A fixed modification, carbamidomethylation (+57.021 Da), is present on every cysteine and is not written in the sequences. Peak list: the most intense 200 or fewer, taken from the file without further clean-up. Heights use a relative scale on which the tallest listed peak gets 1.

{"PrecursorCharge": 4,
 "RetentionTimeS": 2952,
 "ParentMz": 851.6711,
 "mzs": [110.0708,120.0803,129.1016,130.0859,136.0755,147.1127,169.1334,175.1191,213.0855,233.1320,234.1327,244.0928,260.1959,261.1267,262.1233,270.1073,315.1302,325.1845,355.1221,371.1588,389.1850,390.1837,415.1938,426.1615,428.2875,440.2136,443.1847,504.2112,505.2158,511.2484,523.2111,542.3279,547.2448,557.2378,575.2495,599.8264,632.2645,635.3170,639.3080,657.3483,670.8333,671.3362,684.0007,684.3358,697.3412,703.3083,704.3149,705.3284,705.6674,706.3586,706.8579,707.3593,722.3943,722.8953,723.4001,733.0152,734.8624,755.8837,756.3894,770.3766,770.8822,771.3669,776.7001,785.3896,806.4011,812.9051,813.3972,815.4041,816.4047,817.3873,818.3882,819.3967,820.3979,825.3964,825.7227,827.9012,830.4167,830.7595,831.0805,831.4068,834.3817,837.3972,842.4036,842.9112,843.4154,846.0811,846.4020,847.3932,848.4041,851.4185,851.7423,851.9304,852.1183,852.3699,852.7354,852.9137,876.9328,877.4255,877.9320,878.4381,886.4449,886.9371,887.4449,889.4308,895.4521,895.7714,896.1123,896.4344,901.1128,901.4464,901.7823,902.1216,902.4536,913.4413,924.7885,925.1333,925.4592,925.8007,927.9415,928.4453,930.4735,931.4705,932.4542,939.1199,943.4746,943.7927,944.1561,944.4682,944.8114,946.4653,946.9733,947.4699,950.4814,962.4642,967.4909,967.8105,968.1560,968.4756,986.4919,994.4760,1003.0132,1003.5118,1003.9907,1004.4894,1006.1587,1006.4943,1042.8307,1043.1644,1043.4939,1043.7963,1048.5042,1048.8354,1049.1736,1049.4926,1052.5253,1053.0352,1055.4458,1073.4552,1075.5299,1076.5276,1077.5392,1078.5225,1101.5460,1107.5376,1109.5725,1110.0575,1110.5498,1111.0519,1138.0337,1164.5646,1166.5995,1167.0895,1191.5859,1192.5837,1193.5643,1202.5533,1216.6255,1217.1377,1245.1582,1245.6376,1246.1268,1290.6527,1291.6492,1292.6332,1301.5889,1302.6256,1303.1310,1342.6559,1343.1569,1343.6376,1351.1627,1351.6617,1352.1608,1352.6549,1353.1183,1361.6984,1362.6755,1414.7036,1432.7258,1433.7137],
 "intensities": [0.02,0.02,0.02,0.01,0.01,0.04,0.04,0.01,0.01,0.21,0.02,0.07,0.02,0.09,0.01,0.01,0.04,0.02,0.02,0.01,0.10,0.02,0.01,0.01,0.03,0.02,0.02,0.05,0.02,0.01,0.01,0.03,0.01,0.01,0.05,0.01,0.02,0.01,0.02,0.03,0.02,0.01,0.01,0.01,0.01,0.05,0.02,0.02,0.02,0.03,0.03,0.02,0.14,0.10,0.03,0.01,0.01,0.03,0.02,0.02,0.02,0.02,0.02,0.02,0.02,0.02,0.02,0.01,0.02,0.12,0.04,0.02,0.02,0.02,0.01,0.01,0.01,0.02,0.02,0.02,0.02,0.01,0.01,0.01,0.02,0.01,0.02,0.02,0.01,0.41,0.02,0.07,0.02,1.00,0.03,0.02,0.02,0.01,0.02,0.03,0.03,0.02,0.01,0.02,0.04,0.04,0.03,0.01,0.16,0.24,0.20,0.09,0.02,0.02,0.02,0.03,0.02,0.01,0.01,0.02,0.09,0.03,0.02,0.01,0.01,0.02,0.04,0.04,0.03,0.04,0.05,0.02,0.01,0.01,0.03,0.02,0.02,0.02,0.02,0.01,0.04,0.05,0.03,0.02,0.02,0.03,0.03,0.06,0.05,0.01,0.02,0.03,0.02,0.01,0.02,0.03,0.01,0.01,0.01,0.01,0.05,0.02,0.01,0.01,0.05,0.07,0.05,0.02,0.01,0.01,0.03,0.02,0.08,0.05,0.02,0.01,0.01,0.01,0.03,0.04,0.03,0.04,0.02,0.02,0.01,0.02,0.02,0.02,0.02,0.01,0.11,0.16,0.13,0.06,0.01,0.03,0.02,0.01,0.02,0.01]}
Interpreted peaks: 147.1127 = y1 +K; 260.1959 = y2 +I; 428.2875 = y4 +PA; 542.3279 = y5 +N; 657.3483 = y6 +D; 817.3873 = y7 +C; 930.4735 = y8 +I; 1077.5392 = y9 +F; 1191.5859 = y10 +N; 1290.6527 = y11 +V; 1361.6984 = y12 +A; 1432.7258 = y13 +A; 785.3896 = y14 2+ +H; 877.9320 = y16 2+ +GQ; 946.4653 = y17 2+ +H; 1003.0132 = y18 2+ +I; 1052.5253 = y19 2+ +V; 1109.5725 = y20 2+ +N; 1216.6255 = y22 2+ +TL; 1245.1582 = y23 2+ +G; 830.4167 = y23 3+; 1351.1627 = y25 2+ +PD; 901.1128 = y25 3+; 924.7885 = y26 3+ +A; 943.7927 = y27 3+ +G; 967.4909 = y28 3+ +A; 1048.5042 = y30 3+ +QD; 261.1267 = b2 +M(+15.99)L; 389.1850 = b3 +Q; 504.2112 = b4 +D; 575.2495 = b5 +A; 632.2645 = b6 +G; 703.3083 = b7 +A; 1073.4552 = b11; 825.3964 = b16 2+; 705.3284 = b21 3+; 129.1016 = y1-H2O; 130.0859 = y1-NH3; 913.4413 = y8-NH3; 1414.7036 = y13-H2O; 994.4760 = y18-NH3 2+; 1342.6559 = y25-NH3 2+; 325.1845 = b3-CH4SO; 440.2136 = b4-CH4SO; 511.2484 = b5-CH4SO; 557.2378 = b5-H2O; 639.3080 = b7-CH4SO; 1055.4458 = b11-H2O; 816.4047 = b16-H2O 2+; 233.1320 = a2; 213.0855 = int PD; 244.0928 = int QD; 270.1073 = int PDG; 315.1302 = int QDA; 371.1588 = int PDGT; 110.0708 = Imm-H; 120.0803 = Imm-F; 234.1327 = a2 13C; 505.2158 = b4 13C; 704.3149 = b7 13C; 705.6674 = b21 3+ 13C; 818.3882 = y7 13C; 819.3967 = y7 13C2; 820.3979 = y7 13C3; 878.4381 = y16 2+ 13C; 901.4464 = y25 3+ 13C; 901.7823 = y25 3+ 13C2; 902.1216 = y25 3+ 13C3; 931.4705 = y8 13C; 946.9733 = y17 2+ 13C; 947.4699 = y17 2+ 13C2; 1003.5118 = y18 2+ 13C; 1048.8354 = y30 3+ 13C; 1049.1736 = y30 3+ 13C2; 1053.0352 = y19 2+ 13C; 1192.5837 = y10 13C; 1217.1377 = y22 2+ 13C; 1291.6492 = y11 13C; 1343.1569 = y25-NH3 2+ 13C; 1351.6617 = y25 2+ 13C; 1352.1608 = y25 2+ 13C2; 1352.6549 = y25 2+ 13C3
Candidates, best first:
* M(+15.99)LQDAGAPDGTLNVIHGQHAAVNFICDNPAIK, probability 50%
* M(+15.99)LQDAGAPDGTINVIHGQHAAVNFICDNPAIK, probability 50%

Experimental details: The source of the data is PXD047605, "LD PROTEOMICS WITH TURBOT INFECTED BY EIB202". This one is from Scophthalmus maximus. Turbot were injected intraperitoneally with PBS, live Edwardsiella piscicida EIB202, or inactivated EIB202 to test how immune stimulation changes the liver lipid droplet proteome. Liver lipid droplets were isolated 48 hours after injection and analysed by label-free quantitative proteomics. The digestion used trypsin. Measured on Q Exactive HF (HCD).